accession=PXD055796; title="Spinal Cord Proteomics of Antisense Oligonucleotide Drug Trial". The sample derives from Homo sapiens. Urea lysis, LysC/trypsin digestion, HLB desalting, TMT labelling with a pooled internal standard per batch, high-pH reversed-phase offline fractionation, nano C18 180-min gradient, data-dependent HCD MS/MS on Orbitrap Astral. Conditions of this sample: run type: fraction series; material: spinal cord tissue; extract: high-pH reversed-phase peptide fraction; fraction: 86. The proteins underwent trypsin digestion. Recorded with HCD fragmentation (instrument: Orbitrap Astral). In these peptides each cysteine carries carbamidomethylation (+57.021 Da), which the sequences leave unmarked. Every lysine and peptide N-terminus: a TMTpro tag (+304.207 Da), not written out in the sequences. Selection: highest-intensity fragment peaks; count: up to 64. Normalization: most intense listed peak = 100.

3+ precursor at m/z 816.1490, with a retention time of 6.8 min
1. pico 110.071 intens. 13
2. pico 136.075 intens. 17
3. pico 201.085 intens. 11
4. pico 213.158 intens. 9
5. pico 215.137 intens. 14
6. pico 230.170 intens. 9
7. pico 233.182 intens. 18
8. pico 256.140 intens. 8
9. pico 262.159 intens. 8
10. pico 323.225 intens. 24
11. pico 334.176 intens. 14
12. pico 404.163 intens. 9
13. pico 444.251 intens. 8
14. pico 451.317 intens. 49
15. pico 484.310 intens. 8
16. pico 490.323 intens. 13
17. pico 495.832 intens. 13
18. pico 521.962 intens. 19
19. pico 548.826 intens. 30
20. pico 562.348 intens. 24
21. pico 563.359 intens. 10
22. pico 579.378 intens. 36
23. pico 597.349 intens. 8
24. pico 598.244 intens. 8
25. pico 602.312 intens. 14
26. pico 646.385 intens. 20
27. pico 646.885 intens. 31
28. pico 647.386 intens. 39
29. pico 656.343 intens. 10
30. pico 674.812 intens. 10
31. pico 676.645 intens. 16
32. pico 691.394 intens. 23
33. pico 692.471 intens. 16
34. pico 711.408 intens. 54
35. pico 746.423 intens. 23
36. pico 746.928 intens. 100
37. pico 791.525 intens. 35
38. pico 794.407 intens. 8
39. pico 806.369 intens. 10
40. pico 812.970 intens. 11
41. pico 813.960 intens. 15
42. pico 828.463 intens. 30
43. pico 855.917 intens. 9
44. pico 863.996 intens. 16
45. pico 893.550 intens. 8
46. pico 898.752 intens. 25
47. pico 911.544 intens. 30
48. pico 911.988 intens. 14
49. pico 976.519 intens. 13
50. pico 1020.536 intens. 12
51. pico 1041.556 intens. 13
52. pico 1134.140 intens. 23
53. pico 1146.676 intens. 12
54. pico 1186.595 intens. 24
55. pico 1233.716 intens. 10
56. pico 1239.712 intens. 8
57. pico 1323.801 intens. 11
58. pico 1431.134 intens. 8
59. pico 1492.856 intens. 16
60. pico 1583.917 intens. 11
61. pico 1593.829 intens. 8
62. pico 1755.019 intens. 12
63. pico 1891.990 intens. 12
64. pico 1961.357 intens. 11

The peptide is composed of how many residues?
Peptide length = 13 residues.

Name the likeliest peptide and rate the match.
KETEPVEAYVIQK - firm

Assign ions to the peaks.
451.317 y1; 579.378 y2; 692.471 y3; 791.525 y4; 484.310 b3++; 548.826 b4++; 597.349 b5++; 646.885 b6++; 711.408 b7++; 1492.856 b8; 746.928 b8++; 828.463 b9++; 562.348 y2-NH3; 334.176 internal AYV; 136.075 immonium Y; 647.386 b6++ iso1

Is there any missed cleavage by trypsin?
Missed sites: 1, after K1.

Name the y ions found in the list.
y1, y2, y3 and y4.